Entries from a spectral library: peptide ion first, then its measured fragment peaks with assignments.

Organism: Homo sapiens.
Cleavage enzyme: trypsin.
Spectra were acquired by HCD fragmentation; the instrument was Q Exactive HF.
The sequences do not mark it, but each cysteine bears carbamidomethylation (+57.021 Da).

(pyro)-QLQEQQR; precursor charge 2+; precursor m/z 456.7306
70.066; 0.26
72.081; 0.36
84.045; 0.58 a1+
84.082; 0.12
85.011; 0.05
86.097; 0.47 immonium L/I
88.040; 0.04
101.072; 0.90 immonium Q
102.056; 0.06 immonium E
103.022; 0.05
116.071; 0.06
120.081; 0.03
126.037; 0.28
129.066; 0.13
129.103; 0.15
134.994; 0.20
136.076; 0.17
139.087; 0.24
140.082; 0.20
144.049; 0.38
150.988; 0.07
159.076; 0.05
160.043; 0.04
166.966; 0.04
175.119; 0.54 y1+
176.020; 0.04
178.054; 0.04
185.140; 0.07
197.129; 1.00 a2+
201.123; 0.05
207.479; 0.13
210.026; 0.42
211.009; 0.10
212.020; 0.04
212.042; 0.05
213.006; 0.05
213.088; 0.04
225.124; 0.32 b2+
229.130; 0.40
231.080; 0.49
238.005; 0.04
240.099; 0.12 int QE-H2O
241.082; 0.23
242.151; 0.07 int LQ
255.147; 0.04
258.108; 0.16 int QE
286.152; 0.19 y2-NH3+
303.179; 0.37 y2+
310.127; 0.05
326.664; 0.04
327.156; 0.04
335.669; 0.17 y5-H2O++
353.183; 0.29 b3+
397.188; 0.04
410.939; 0.06
414.211; 0.20 y3-NH3+
431.235; 0.39 y3+
486.304; 0.05
542.271; 0.12 y4-H2O+
543.254; 0.04 y4-NH3+
560.281; 0.49 y4+
653.297; 0.04
671.314; 0.11 y5-NH3+
688.347; 0.04 y5+
How sure: 0.98

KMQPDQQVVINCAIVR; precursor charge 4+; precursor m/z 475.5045
132.077; 0.05
133.044; 0.15 immonium C(cam)
142.098; 0.04
157.134; 0.04
158.093; 0.07 y1-NH3+
171.149; 0.12 int VV-CO
175.120; 0.48 y1+
178.054; 0.04
182.129; 0.04
183.113; 0.08
185.165; 0.26 int VI-CO
195.113; 0.14
199.145; 0.07 int VV
200.141; 0.05 int QV-CO
212.140; 0.15
213.088; 0.15 int PD
213.161; 0.10 int VI
228.135; 0.11 int QV
240.098; 0.04
257.160; 0.12 y2-NH3+
260.107; 0.07 int MQ
260.144; 0.06 b2+
274.188; 0.52 y2+
275.082; 0.06 int NC
295.177; 0.10
297.157; 0.04
323.135; 0.06
327.205; 0.05 int QVV
339.169; 0.05
341.146; 0.22 int QPD
346.119; 0.05 int NCA
351.168; 0.04
353.166; 0.04
358.174; 0.07
370.192; 0.16 b3-H2O+
371.176; 0.08 b3-NH3+
373.187; 0.04
387.272; 1.00 y3+
388.203; 0.46 b3+
428.705; 0.05 b7++
452.178; 0.08
457.280; 0.05
458.311; 0.39 y4+
469.204; 0.16 int QPDQ
478.239; 0.05 b8++
568.273; 0.09 int PDQQV
600.283; 0.19 b5+
617.312; 0.10
618.342; 0.24 y5+
667.347; 0.06 int PDQQVV
715.360; 0.10 y6-NH3+
728.341; 0.14 b6+
732.384; 0.43 y6+
743.356; 0.06
745.367; 0.05
828.444; 0.07 y7-NH3+
839.379; 0.06 b7-NH3+
845.467; 0.25 y7+
856.402; 0.23 b7+
938.450; 0.07 b8-NH3+
944.539; 0.09 y8+
955.475; 0.15 b8+
1037.513; 0.04 b9-NH3+
1054.537; 0.09 b9+
How sure: 0.99

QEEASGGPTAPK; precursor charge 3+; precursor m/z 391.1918
83.061; 0.03
84.045; 0.22 immonium E-H2O
84.082; 0.17 immonium K-NH3
101.071; 0.11 a1+
102.056; 0.21 immonium E
110.072; 0.11
115.051; 0.03 int GG
116.072; 0.03
127.087; 0.11 int GP-CO
129.067; 0.06
129.103; 0.24 y1-H2O+
130.087; 0.08 y1-NH3+
141.103; 0.03
145.061; 0.07 int SG
147.114; 0.24 y1+
149.024; 0.88
155.082; 0.11 int GP
167.034; 0.13
167.083; 0.04
171.114; 0.08
175.120; 0.04
181.097; 0.10
183.077; 0.04 int EA-H2O
195.078; 0.10
201.088; 0.06 int EA
208.522; 0.03
212.104; 0.10 int GGP
213.087; 0.08
226.155; 0.18 y2-H2O+
230.115; 0.03 a2+
238.120; 0.02
240.099; 0.15 b2-H2O+
241.082; 0.24 b2-NH3+
244.166; 1.00 y2+
252.135; 0.07 int PTA-H2O
255.105; 0.05
257.156; 0.37 y5++
258.110; 0.11 b2+
264.109; 0.15
270.111; 0.05
270.146; 0.06 int PTA
276.662; 0.06 y6-H2O++
315.203; 0.22 y3+
327.130; 0.02
342.133; 0.05
352.116; 0.06
369.142; 0.13 b3-H2O+
370.125; 0.14 b3-NH3+
387.151; 0.14 b3+
398.243; 0.02 y4-H2O+
416.251; 0.26 y4+
426.235; 0.13
440.179; 0.14 b4-H2O+
458.188; 0.04 b4+
495.296; 0.08 y5-H2O+
509.203; 0.10
513.307; 0.20 y5+
527.211; 0.09 b5-H2O+
570.324; 0.05 y6+
584.234; 0.04 b6-H2O+
609.338; 0.07 y7-H2O+
627.351; 0.10 y7+
641.255; 0.05 b7-H2O+
645.301; 0.03
How sure: 0.99